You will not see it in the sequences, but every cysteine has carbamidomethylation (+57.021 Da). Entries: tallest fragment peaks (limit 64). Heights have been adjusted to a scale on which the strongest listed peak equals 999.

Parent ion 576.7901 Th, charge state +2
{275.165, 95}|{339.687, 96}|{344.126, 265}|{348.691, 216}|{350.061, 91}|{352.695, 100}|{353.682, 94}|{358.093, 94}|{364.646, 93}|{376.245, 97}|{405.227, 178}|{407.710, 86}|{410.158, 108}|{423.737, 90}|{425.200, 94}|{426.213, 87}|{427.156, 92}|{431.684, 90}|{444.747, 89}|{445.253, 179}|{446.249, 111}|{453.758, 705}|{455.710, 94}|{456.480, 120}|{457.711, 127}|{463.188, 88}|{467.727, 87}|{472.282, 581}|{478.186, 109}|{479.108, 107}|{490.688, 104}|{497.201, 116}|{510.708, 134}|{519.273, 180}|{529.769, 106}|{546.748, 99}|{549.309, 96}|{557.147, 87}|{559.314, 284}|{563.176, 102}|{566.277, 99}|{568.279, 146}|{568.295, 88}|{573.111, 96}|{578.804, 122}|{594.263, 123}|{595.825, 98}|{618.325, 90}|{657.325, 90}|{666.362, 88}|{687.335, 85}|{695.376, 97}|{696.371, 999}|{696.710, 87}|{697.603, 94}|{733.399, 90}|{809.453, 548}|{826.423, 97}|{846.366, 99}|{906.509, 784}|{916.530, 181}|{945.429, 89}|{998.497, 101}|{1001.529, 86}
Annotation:
- y_4, 472.28
- y_5 +S, 559.31
- y_6 +H, 696.37
- y_6(2+), 348.69
- y_7 +L, 809.45
- y_7(2+), 405.23
- y_8 +P, 906.51
- y_8(2+), 453.76
- y_9(2+) +M, 519.27
- b_3 +DMP, 344.13
- b_5 +LH, 594.26
- y_6-H2O(2+), 339.69
- y_8-H2O(2+), 444.75
- p-NH3(2+), 568.28
Sequences that fit:
1. DMPLHSPLSR (prob. 0.99)
Mods: none; Molecular formula: C49H81N15O15S; Calculated monoisotopic mass: 1151.5757 Da; Precursor mass error: -8.7 ppm; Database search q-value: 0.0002; Precursor neutral mass: 1151.566 Da; Specificity: one end was not made by the enzyme

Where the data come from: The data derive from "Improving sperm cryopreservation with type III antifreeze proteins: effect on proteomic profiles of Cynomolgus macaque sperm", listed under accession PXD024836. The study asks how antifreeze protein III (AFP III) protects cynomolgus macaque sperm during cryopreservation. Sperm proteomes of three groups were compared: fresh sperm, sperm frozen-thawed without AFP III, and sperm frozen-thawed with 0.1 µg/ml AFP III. The sample: organism: Macaca fascicularis; material: sperm. enzyme=trypsin. MS/MS acquired on timsTOF Pro.